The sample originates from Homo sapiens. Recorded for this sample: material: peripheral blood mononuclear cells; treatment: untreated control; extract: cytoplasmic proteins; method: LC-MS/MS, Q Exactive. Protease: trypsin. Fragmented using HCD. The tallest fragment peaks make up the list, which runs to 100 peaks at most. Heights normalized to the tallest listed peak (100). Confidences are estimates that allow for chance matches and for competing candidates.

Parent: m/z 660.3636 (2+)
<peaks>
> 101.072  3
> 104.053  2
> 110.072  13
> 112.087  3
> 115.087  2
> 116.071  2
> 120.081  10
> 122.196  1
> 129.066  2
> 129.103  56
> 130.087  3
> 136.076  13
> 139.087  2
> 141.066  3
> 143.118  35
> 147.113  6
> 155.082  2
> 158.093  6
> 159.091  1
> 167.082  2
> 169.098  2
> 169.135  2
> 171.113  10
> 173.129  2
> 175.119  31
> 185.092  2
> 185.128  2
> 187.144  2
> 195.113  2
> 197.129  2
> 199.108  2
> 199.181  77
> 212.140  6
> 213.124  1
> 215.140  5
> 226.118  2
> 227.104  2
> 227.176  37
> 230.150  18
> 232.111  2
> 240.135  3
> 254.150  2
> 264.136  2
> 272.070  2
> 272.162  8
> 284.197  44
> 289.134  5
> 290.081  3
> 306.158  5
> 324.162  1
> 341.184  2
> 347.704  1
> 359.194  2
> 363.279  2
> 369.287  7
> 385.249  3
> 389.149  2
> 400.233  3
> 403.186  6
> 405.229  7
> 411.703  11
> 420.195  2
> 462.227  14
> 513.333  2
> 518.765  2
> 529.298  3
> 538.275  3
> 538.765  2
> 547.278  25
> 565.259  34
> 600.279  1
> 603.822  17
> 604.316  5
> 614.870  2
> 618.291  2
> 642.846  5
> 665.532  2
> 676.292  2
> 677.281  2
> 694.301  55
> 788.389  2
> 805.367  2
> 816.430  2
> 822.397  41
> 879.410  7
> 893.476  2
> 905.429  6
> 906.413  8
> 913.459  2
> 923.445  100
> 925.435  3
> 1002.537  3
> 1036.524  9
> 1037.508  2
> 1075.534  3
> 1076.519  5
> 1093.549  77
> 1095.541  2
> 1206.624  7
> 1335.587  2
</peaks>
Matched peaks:
104.053,imm M
112.087,imm R-NH3
143.118,int LG-CO
158.093,y1-NH3
171.113,int LG
175.119,y1
187.144,int IT-CO
197.129,int IT-H2O
199.181,a2
212.140,int TK-H2O
215.140,int IT
227.176,b2
230.150,int TK
254.150,int GIT-H2O
272.070,int EC[Carbamidomethyl]-H2O
272.162,int GIT
284.197,b3
289.134,y2-NH3
290.081,int EC[Carbamidomethyl]
306.158,y2
341.184,int TKE-H2O
359.194,int TKE
389.149,int EC[Carbamidomethyl]V
403.186,y6-NH3²⁺
405.229,y3
411.703,y6²⁺
462.227,y7²⁺
518.765,y8²⁺
538.275,y9-H2O²⁺
538.765,y9-NH3²⁺
547.278,y9²⁺
565.259,y4
603.822,y10²⁺
676.292,y5-H2O
677.281,y5-NH3
694.301,y5
805.367,y6-NH3
822.397,y6
905.429,y7-H2O
906.413,y7-NH3
923.445,y7
1036.524,y8
1075.534,y9-H2O
1076.519,y9-NH3
1093.549,y9
1206.624,y10
Shortlist:
1. LLGITKEC[Carbamidomethyl]VMR (99%)
Modifications: carbamidomethylation on C8
Monoisotopic mass: 1318.7101 Da
Precursor mass error: +1.9 ppm
Bond coverage: 10 of 10
Source protein: Talin-1 (TLN1, Q9Y490)
Residues: 329-339
Species: Homo sapiens
Precursor neutral mass: 1318.713 Da